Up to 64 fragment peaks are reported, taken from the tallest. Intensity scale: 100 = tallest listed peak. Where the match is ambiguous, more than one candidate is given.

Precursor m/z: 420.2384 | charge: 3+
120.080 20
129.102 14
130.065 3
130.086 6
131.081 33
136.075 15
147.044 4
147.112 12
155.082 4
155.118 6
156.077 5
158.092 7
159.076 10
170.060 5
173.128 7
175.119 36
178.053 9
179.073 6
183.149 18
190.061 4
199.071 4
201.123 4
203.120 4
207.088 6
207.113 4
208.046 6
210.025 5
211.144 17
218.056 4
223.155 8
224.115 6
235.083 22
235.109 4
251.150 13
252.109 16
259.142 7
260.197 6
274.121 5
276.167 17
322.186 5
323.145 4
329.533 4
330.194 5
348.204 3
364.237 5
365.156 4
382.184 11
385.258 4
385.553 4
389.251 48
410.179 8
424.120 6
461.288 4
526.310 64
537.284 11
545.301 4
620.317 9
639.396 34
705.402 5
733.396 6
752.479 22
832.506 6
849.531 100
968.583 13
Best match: SANHPLLHLTR, high
PTMs: none | Theoretical neutral mass: 1257.6942 Da | Matched intensity: 69% | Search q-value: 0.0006 | Precursor neutral mass: 1257.693 Da
Fragment assignments: 131.081 a2; 158.092 y1-NH3; 159.076 b2; 175.119 y1; 183.149 PL-CO internal; 211.144 PL internal; 223.155 LH-CO internal; 224.115 NH-CO internal; 251.150 LH internal; 252.109 NH internal; 259.142 y2-NH3; 276.167 y2; 323.145 ANH internal; 329.533 y8+++; 348.204 HPL internal; 364.237 LLH internal; 382.184 a4; 389.251 y3; 410.179 b4; 461.288 HPLL internal; 526.310 y4; 620.317 b6; 639.396 y5; 705.402 a7; 733.396 b7; 752.479 y6; 832.506 y7-NH3; 849.531 y7; 968.583 y8-H2O

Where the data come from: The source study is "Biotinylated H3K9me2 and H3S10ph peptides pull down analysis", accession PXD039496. Sampled organism(s): Mus musculus. The sample: strain: EGFP-SSC cell line; material: spermatogonial stem cell lysate; treatment: H3S10ph peptide bait; time: 48 h differentiation co-culture; extract: biotin-streptavidin peptide pull-down, on-bead digest. Digestion protease: trypsin. Recorded on Orbitrap Fusion Lumos. Fragment m/z values are singly charged equivalents where a charge could be assigned, and as recorded otherwise.